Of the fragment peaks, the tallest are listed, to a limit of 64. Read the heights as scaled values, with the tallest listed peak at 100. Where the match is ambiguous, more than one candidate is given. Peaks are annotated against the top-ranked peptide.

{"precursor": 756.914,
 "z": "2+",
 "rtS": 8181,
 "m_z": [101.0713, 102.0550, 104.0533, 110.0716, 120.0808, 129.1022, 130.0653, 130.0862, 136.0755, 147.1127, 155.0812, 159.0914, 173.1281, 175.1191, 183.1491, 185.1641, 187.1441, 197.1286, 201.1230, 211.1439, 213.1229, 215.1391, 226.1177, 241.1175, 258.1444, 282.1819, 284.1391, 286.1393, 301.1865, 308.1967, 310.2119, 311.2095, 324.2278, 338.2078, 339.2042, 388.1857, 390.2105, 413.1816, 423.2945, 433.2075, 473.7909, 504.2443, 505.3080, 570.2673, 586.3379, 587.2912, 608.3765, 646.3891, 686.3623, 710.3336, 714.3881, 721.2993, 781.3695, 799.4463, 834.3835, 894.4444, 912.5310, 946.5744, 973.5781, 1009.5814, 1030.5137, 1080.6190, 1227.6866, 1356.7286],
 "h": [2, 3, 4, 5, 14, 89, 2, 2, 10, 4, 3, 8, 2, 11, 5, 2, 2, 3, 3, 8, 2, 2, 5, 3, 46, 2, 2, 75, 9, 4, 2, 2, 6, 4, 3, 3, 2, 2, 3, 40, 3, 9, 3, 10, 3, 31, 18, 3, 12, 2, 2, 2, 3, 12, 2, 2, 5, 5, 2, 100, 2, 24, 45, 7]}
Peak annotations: y1 +R (175.1191) | y4 +PWE (587.2912) | y5 +V (686.3623) | y6 +L (799.4463) | y7 +L (912.5310) | y8 +P (1009.5814) | y9 +A (1080.6190) | y10 +F (1227.6866) | y11 +E (1356.7286) | b2 +[Carbamidomethyl]-VE (286.1393) | b3 +F (433.2075) | b4 +A (504.2443) | b6 +PL (714.3881) | y4-NH3 (570.2673) | a1 (129.1022) | a2 (258.1444) | internal PL-CO (183.1491) | internal VP (197.1286) | internal PL (211.1439) | internal APL (282.1819) | internal PW (284.1391) | internal LVP (310.2119) | internal PLL (324.2278) | internal PWE (413.1816) | internal PLLV (423.2945) | E immonium (102.0550) | F immonium (120.0808) | W immonium (159.0914)
ID: [Carbamidomethyl]-VEFAPLLVPWER [85%]
Elemental formula: C73H109N17O18
Monoisotopic mass: 1511.8137 Da
Backbone bonds with an ion: 9 of 11

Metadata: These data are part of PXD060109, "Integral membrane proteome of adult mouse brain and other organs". The sample was sourced from Mus musculus. Conditions of this sample: genotype: wild type; material: intestine; extract: integral membrane fraction (carbonate-extracted); time: adult. The protein sample was treated with trypsin for digestion.